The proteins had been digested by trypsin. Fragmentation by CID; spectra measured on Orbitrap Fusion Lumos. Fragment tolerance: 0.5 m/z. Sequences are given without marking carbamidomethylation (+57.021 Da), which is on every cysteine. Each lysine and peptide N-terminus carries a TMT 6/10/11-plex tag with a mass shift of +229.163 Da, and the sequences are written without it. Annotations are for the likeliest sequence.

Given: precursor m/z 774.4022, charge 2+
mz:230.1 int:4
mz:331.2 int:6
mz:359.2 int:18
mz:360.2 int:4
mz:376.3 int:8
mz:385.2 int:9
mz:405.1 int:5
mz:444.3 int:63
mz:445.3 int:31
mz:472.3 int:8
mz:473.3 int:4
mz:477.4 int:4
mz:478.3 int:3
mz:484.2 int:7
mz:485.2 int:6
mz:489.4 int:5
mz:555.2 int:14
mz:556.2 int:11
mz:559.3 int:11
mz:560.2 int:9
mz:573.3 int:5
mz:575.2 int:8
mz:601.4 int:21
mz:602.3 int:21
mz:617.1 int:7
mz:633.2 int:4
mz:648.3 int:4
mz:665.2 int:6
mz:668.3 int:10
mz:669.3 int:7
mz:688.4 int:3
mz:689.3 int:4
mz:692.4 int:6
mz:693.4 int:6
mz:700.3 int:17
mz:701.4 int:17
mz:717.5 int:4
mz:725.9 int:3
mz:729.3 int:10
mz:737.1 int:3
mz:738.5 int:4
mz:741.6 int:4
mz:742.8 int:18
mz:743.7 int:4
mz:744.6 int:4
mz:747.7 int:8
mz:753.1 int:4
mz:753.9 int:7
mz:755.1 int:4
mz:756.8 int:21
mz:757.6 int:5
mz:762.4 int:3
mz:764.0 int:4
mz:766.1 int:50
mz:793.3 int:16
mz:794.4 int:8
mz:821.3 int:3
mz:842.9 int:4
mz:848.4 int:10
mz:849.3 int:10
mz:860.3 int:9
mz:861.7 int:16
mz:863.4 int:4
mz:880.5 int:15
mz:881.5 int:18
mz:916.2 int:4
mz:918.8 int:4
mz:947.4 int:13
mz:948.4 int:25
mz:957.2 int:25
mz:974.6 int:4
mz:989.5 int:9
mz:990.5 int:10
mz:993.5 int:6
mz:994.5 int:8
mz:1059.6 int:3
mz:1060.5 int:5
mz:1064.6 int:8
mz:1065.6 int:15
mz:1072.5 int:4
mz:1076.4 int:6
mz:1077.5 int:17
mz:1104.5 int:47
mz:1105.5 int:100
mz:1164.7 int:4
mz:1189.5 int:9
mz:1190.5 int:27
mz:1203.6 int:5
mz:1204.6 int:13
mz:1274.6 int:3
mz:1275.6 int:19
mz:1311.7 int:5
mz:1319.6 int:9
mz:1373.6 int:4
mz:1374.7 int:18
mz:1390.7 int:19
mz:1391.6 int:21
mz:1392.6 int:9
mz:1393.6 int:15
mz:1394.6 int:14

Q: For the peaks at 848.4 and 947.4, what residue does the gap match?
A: They sit 99.0 apart, and that matches valine (V) (residue mass 99.1).

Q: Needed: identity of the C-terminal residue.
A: Residue: arginine (R).

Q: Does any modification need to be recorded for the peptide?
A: None.

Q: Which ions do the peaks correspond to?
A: y5 at 559.3; y6 +E at 688.4; y7 +C at 848.4; y8 +V at 947.4; y10 +LE at 1189.5; b1 +E at 359.2; b2 +L at 472.3; b3 +E at 601.4; b4 +V at 700.3; b5 +C at 860.3; b6 +E at 989.5; b7 +D at 1104.5; b8 +V at 1203.6; b9 +A at 1274.6; b10 +V at 1373.6; a1 at 331.2; a3 at 573.3; y4 or a2 at 444.3; b1 M+1 at 360.2; b2 M+1 at 473.3

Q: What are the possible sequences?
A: ELEVCEDVAVR, confident, 99%

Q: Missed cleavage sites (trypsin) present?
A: Missed sites: 0.

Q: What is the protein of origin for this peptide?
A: Condensin-2 complex subunit D3 (NCAPD3, P42695), residues 948 to 958.

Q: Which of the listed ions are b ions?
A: b1, b2, b3, b4, b5, b6, b7, b8, b9 and b10.